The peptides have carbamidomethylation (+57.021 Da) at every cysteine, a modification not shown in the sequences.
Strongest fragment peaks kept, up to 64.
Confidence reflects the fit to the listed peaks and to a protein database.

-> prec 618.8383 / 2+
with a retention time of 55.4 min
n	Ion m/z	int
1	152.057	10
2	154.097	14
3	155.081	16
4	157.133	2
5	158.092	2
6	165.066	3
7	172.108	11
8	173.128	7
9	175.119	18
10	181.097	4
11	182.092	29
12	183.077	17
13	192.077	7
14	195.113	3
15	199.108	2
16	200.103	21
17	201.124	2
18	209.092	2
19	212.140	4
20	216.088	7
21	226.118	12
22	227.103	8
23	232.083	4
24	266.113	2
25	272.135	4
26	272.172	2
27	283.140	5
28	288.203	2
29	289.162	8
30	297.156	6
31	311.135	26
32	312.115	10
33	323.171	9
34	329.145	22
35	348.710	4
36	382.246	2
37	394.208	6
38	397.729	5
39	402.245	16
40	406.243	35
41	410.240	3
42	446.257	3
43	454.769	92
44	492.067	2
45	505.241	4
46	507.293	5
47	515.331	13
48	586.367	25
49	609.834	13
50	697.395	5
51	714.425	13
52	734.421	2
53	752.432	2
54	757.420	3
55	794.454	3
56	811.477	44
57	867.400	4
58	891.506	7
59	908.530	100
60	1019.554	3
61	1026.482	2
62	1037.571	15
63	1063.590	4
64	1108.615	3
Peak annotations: 175.119 [y1] | 289.162 [y2] | 402.245 [y3] | 515.331 [y4] | 586.367 [y5] | 714.425 [y6] | 811.477 [y7] | 406.243 [y7^2+] | 908.530 [y8] | 454.769 [y8^2+] | 1037.571 [y9] | 1108.615 [y10] | 200.103 [b2] | 329.145 [b3] | 158.092 [y1-NH3] | 272.135 [y2-NH3] | 697.395 [y6-NH3] | 794.454 [y7-NH3] | 397.729 [y7-NH3^2+] | 891.506 [y8-NH3] | 446.257 [y8-NH3^2+] | 1019.554 [y9-H2O] | 182.092 [b2-H2O] | 183.077 [b2-NH3] | 311.135 [b3-H2O] | 312.115 [b3-NH3] | 505.241 [b5-H2O] | 172.108 [a2] | 609.834 [p-H2O^2+] | 195.113 [internal-PP] | 199.108 [internal-EP-CO] | 209.092 [internal-EP-H2O] | 226.118 [internal-PQ] | 227.103 [internal-EP] | 297.156 [internal-PQA] | 323.171 [internal-PPQ] | 394.208 [internal-PPQA] | 410.240 [internal-PQAI] | 507.293 [internal-PPQAI]
Best hit: QAEPPQAIINR
Confidence: 0.99
Next best: none in contention
PTMs: none
Formula: C53H89N17O17
Calculated mass: 1235.6622 Da
Mass error: -0.2 ppm
Cleavages seen: 10 of 10
From protein: ATPase (SPO3096, Q5LNV7)
Taxon: Ruegeria pomeroyi
Observed mass: 1235.662 Da
Order not shown by the fragments: none

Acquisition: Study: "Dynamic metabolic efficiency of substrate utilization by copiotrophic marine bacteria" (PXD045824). The study's record names Alteromonas macleodii and Ruegeria pomeroyi DSS-3. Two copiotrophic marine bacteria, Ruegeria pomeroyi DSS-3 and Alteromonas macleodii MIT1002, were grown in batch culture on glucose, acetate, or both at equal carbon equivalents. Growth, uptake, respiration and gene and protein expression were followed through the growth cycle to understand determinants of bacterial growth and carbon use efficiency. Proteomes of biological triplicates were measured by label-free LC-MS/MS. Sample details: strain: DSS-3; material: cells; medium: glucose + acetate. Digestion: trypsin. For these measurements the instrument was Orbitrap Fusion.